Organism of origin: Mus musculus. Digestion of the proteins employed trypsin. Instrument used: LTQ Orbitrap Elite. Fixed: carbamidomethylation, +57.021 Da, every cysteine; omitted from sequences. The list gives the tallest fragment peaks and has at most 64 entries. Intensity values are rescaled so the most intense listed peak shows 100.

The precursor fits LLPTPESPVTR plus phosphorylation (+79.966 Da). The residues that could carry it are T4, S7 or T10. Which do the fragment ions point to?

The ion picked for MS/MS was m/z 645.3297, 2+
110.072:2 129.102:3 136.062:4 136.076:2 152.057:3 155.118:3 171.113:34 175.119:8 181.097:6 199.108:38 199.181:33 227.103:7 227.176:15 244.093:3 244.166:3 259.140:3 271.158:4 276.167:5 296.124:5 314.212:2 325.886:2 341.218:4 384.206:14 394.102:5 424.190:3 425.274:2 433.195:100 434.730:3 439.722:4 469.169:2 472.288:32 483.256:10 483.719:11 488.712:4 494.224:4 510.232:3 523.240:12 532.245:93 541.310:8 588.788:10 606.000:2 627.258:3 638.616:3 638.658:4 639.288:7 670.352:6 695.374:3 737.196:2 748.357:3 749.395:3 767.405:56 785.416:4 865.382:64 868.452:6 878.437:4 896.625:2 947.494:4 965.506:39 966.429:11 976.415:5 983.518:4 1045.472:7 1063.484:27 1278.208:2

S7 is the modified position, so the peptide reads LLPTPES[Phospho]PVTR. The fragment evidence, y7^2+ at 433.195, y5 at 639.288 and y7 at 865.382, agrees with S7 but not with T4. y2 at 276.167 and y4 at 472.288 will fit S7 but will not fit T10.

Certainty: 0.99
Matched peaks: y7^2+ at 433.195, y9^2+ at 532.245, y7 at 865.382, y7-H3PO4 at 767.405, y9-H3PO4 at 965.506, internal PT at 199.108, internal PT-CO at 171.113, a2 at 199.181, y4 at 472.288, y9 at 1063.484, b2 at 227.176, y7-H3PO4^2+ at 384.206, y9-H2O^2+ at 523.240, y8^2+ at 483.719, y8 at 966.429, y9-H3PO4^2+ at 483.256, y10^2+ at 588.788, y5-H3PO4 at 541.310, y1 at 175.119, y9-H2O at 1045.472, y5 at 639.288, internal PE at 227.103, y8-H3PO4 at 868.452, y6-H3PO4 at 670.352, internal PT-H2O at 181.097, internal PES[Phospho] at 394.102, y2 at 276.167, y5-H3PO4^2+ at 271.158, y7-H2O^2+ at 424.190, y8-H3PO4^2+ at 434.730, y2-NH3 at 259.140, b4 at 425.274